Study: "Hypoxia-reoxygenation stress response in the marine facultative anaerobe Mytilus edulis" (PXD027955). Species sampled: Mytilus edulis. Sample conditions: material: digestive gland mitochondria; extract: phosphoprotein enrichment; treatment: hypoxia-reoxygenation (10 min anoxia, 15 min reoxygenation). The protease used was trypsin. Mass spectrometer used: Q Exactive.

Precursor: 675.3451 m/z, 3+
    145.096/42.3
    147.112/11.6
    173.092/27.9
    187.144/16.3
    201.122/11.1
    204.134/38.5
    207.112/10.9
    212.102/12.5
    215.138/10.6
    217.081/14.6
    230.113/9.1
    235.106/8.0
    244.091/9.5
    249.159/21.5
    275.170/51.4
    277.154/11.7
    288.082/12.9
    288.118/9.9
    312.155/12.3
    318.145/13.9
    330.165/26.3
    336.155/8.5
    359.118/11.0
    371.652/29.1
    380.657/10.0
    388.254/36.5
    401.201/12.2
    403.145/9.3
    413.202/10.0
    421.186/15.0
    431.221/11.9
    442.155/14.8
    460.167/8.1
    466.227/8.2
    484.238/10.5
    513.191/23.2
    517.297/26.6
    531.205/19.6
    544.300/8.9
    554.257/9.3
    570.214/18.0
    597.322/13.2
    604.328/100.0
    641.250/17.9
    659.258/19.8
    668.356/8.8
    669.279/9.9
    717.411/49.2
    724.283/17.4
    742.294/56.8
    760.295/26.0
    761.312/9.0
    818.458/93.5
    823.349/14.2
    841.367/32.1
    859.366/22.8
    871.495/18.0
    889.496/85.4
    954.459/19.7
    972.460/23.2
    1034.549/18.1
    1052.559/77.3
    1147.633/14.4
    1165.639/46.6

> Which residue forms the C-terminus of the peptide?
Lysine, K.

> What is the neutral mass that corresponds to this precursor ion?
2023.013 Da, found by subtracting 1.00728 from the m/z and multiplying the difference by 3.

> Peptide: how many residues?
20 residues.

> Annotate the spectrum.
y1 +K 147.112
y2 +G 204.134
y3 +A 275.170
y4 +L 388.254
y5 +E 517.297
y6 +S 604.328
y7 +L 717.411
y8 +T 818.458
y9 +A 889.496
y10 +Y 1052.559
y11 +L 1165.639
b2 +TA 173.092
b3 +D 288.118
b4 +D 403.145
b5 +G 460.167
b6 +A 531.205
b7 +Q 659.258
b10 +TVL 972.460
y10-H2O 1034.549
y11-H2O 1147.633
b5-H2O 442.155
b6-H2O 513.191
b7-H2O 641.250
b8-H2O 742.294
b9-H2O 841.367
a2 145.096
TL-CO internal 187.144
TV internal 201.122
YA-CO internal 207.112
QT-H2O internal 212.102
TL internal 215.138
SE internal 217.081
QT internal 230.113
YA internal 235.106
DGA internal 244.091
LY-CO internal 249.159
LY internal 277.154
DDG internal 288.082
LSE-H2O internal 312.155
YAT-H2O internal 318.145
LSE internal 330.165
YAT internal 336.155
ADDG internal 359.118
SELA internal 401.201

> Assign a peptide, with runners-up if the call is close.
TADDGAQTVLYATLSELAGK, 99%

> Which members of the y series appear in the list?
y1, y2, y3, y4, y5, y6, y7, y8, y9, y10 and y11.

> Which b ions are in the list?
b2, b3, b4, b5, b6, b7 and b10.

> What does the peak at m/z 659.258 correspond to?
For m/z 659.258, the assignment is b7: the first 7 residues (TADDGAQ), charge 1+.